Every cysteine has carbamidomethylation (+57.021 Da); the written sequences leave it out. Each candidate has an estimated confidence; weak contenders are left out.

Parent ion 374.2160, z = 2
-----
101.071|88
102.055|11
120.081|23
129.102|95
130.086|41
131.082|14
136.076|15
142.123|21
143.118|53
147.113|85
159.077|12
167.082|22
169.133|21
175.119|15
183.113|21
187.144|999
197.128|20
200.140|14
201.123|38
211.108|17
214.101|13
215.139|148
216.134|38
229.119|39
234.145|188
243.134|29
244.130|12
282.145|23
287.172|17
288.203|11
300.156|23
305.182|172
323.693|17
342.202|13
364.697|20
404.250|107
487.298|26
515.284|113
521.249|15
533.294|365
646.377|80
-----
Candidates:
  TLEVASK (high, 98%)
PTMs: none | Chemical formula: C32H58N8O12 | Theoretical neutral mass: 746.4174 Da | Mass error: +0.0 ppm | Cleavages seen: 6 of 6 | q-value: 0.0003 | Order taken from the database: none
Fragment annotation: a2 at 187.144, y5 at 533.294, y2 at 234.145, y3 at 305.182, b2 at 215.139, y5-18 at 515.284, y4 at 404.250, y1-18 at 129.102, y1 at 147.113, y6 at 646.377, y1-17 at 130.086, internal EV at 229.119, internal EV-28 at 201.123, y2-18 at 216.134, internal LE at 243.134, internal EVA-18 at 282.145, internal EVA at 300.156, b2-18 at 197.128, y6(2+) at 323.693, internal EV-18 at 211.108, y3-18 at 287.172, internal AS-28 at 131.082, internal LEV at 342.202, internal AS at 159.077, Imm-E at 102.055

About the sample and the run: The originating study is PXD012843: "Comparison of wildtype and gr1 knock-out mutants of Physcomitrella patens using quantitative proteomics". Sample origin: Physcomitrium patens. Protein cleavage by trypsin. For these measurements the instrument was Q Exactive and fragmentation was done by HCD.